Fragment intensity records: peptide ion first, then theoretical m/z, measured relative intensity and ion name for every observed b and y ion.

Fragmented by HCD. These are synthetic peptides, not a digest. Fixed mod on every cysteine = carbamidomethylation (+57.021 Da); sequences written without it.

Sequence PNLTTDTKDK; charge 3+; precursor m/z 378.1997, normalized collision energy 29
147.113|43% "y1"
212.103|90% "b2"
246.145|100% "y4^2+"
262.140|48% "y2"
325.187|33% "b3"
390.235|44% "y3"
404.706|5% "y7^2+"
426.235|19% "b4"
461.248|3% "y8^2+"
491.282|46% "y4"
606.309|42% "y5"
642.309|6% "b6"
707.357|47% "y6"
808.405|51% "y7"

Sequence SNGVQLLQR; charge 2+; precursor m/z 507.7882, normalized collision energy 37
175.119|24% "y1"
202.082|34% "b2"
259.104|46% "b3"
303.178|19% "y2"
358.172|3% "b4"
416.262|32% "y3"
529.346|46% "y4"
657.404|100% "y5"
756.473|16% "y6"
813.494|50% "y7"

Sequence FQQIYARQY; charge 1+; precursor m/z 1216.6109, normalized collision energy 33
276.134|48% "b2"
310.140|7% "y2"
404.193|100% "b3"
466.241|13% "y3"
517.277|39% "b4"
537.278|10% "y4"
680.340|16% "b5"
700.341|12% "y5"
751.377|11% "b6"
813.425|10% "y6"
907.478|65% "b7"
941.484|6% "y7"
1035.537|21% "b8"

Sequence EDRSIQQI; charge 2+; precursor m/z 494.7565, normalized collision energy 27
132.102|24% "y1"
260.160|18% "y2"
365.180|13% "b6^2+"
429.209|11% "b7^2+"
488.210|5% "b4"
601.294|40% "b5"
729.353|100% "b6"
857.411|38% "b7"

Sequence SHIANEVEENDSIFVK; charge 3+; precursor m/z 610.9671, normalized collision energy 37
147.113|27% "y1"
225.098|66% "b2"
246.181|18% "y2"
326.656|5% "b6^2+"
338.182|56% "b3"
376.190|1% "b7^2+"
393.250|42% "y3"
409.219|25% "b4"
506.334|9% "y4"
523.262|31% "b5"
593.366|15% "y5"
652.305|100% "b6"
708.393|11% "y6"
751.373|15% "b7"
822.436|15% "y7"
880.416|6% "b8"
951.478|11% "y8"
1009.458|2% "b9"
1080.521|12% "y9"

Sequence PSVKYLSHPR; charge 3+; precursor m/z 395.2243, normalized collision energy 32
175.119|48% "y1"
185.092|20% "b2"
205.119|8% "y3^2+"
248.635|7% "y4^2+"
272.172|79% "y2"
284.160|5% "b3"
288.163|4% "b5^2+"
305.177|3% "y5^2+"
386.709|5% "y6^2+"
388.221|2% "b7^2+"
409.231|27% "y3"
412.255|5% "b4"
450.756|35% "y7^2+"
496.263|88% "y4"
500.290|3% "y8^2+"
543.806|14% "y9^2+"
575.319|5% "b5"
609.347|74% "y5"
772.410|100% "y6"
775.435|1% "b7"
900.505|27% "y7"

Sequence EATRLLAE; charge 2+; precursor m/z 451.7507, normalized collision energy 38
148.060|100% "y1"
201.087|12% "b2"
219.098|38% "y2"
458.236|32% "b4"
571.320|20% "b5"
601.367|6% "y5"
684.404|22% "b6"
702.414|25% "y6"
755.441|9% "b7"
773.452|14% "y7"

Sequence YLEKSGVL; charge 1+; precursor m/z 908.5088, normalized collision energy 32
277.155|100% "b2"
406.197|63% "b3"
503.319|64% "y5"
534.292|27% "b4"
621.324|62% "b5"
632.361|45% "y6"
678.346|36% "b6"
777.414|81% "b7"

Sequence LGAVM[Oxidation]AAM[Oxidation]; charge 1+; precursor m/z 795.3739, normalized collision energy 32
166.053|48% "y1"
171.113|27% "b2"
237.090|73% "y2"
242.150|49% "b3"
308.127|41% "y3"
341.218|39% "b4"
455.163|100% "y4"
488.254|39% "b5"
559.291|27% "b6"
630.328|35% "b7"